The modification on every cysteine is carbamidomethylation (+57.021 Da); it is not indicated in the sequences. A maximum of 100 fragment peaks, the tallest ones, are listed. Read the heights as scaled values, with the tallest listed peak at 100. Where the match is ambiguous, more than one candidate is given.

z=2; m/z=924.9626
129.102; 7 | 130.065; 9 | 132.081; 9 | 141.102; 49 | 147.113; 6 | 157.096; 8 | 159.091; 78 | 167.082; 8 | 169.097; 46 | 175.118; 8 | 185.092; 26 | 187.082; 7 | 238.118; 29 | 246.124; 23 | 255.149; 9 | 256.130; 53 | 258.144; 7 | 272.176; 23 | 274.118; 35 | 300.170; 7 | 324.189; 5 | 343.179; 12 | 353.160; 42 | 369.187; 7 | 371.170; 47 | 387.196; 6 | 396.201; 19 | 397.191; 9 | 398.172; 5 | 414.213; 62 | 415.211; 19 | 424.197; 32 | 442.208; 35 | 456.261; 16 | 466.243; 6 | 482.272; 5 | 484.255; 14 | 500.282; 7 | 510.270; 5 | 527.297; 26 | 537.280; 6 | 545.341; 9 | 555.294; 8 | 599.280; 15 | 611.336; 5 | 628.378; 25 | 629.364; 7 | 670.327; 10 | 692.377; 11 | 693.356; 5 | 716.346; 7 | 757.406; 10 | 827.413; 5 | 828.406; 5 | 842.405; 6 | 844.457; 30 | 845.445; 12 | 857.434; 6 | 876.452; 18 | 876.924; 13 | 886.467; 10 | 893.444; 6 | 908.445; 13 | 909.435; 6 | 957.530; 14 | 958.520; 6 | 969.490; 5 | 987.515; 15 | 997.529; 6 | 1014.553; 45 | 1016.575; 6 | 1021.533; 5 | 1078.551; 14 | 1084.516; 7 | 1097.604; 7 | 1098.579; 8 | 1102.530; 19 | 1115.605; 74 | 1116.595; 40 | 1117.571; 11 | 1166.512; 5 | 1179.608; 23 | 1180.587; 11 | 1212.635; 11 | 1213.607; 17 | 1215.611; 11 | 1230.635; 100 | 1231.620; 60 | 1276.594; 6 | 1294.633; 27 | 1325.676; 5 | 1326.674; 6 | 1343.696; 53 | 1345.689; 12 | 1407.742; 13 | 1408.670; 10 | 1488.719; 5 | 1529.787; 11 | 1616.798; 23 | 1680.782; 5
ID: APSWIDTGLSEM[+15.9949]RLEK
Certainty: high, 98%
Mods: oxidation on M12; Molecular formula: C80H129N21O27S; Calculated mass: 1847.9087 Da; Mass error: +1.0 ppm; Cleavages seen: 11 of 15; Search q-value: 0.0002; Protein: Alpha-crystallin B chain (Cryab, P23927); Species: Mus musculus; Neutral mass: 1847.911 Da; Residues whose order the peaks leave open: A1-P2, S10-E11, R13-E15
Assigned peaks: y1 +K at 147.11, y4 +RLE at 545.34, y5 +M[+15.9949] at 692.38, y7 +SE at 908.45, y8 +L at 1021.53, y9 +G at 1078.55, y10 +T at 1179.61, y11 +D at 1294.63, b2 +AP at 169.10, b3 +S at 256.13, b4 +W at 442.21, b5 +I at 555.29, b6 +D at 670.33, y1-H2O at 129.10, y2-H2O at 258.14, y5-CH4SO at 628.38, y7-CH4SO at 844.46, y9-CH4SO at 1014.55, y10-CH4SO at 1115.61, y11-CH4SO at 1230.64, b3-H2O at 238.12, b4-H2O at 424.20, b5-H2O at 537.28, a2 at 141.10, a4 at 414.21, a5 at 527.30, internal-PSW-H2O at 353.16, internal-PSW at 371.17, internal-PSWI at 484.26, internal-PSWID at 599.28, imm W at 159.09

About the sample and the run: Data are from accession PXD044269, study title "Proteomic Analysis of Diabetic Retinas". Sample origin: Mus musculus. Experimental condition: strain: C57BL/6J; material: retina; extract: global proteome (no glycan enrichment). For digestion, trypsin was used. Acquisition: HCD on LTQ Orbitrap Velos.